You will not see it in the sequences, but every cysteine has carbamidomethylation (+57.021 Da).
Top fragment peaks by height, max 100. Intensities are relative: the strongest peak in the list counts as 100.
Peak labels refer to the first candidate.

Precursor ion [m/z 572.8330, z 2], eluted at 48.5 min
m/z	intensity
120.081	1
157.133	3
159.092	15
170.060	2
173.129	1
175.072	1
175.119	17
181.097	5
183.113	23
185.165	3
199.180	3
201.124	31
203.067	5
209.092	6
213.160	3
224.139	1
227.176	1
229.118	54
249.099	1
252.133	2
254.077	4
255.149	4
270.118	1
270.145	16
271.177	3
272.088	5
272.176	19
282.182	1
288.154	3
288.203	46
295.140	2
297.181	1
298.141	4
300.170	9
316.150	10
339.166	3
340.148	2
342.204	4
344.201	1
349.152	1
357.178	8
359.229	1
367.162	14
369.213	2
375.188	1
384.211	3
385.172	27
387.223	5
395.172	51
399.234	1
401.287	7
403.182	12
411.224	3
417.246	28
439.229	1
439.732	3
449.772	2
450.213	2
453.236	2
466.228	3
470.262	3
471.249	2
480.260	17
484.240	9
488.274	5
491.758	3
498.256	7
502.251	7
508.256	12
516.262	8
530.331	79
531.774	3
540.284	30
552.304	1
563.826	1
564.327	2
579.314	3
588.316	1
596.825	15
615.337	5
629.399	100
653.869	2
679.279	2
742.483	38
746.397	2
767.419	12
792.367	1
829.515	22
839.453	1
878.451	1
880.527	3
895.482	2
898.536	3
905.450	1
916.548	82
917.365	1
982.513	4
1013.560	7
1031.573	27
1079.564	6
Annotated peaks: 175.119 y1 +R, 288.203 y2 +I, 417.246 y3 +E, 530.331 y4 +L, 629.399 y5 +V, 742.483 y6 +L, 829.515 y7 +S, 916.548 y8 +S, 1031.573 y9 +N[Deamidated], 229.118 b2 +IN[Deamidated], 316.150 b3 +S, 403.182 b4 +S, 516.262 b5 +L, 615.337 b6 +V, 271.177 y2-NH3, 399.234 y3-H2O, 898.536 y8-H2O, 449.772 y8-H2O^2, 1013.560 y9-H2O, 298.141 b3-H2O, 385.172 b4-H2O, 498.256 b5-H2O, 839.453 b8-H2O, 201.124 a2, 288.154 a3, 375.188 a4, 488.274 a5, 563.826 precursor-H2O^2, 175.072 internal-SS, 185.165 internal-LV-CO, 203.067 internal-N[Deamidated]S, 213.160 internal-LV, 342.204 internal-VLE, 387.223 internal-SSLV
Candidate sequences:
* IN[Deamidated]SSLVLEIR, secure
Calculated mass: 1143.6499 Da | Explained intensity: 63% | Bond coverage: 9 of 9 | Protein: CMP-N-acetylneuraminate-poly-alpha-2,8-sialyltransferase (ST8SIA4, Q92187) | Position in protein: 73-82 | Species: Homo sapiens | Order taken from the database: none

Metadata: Sample source (organism): Homo sapiens. The protease used was trypsin. Fragmentation was done with HCD.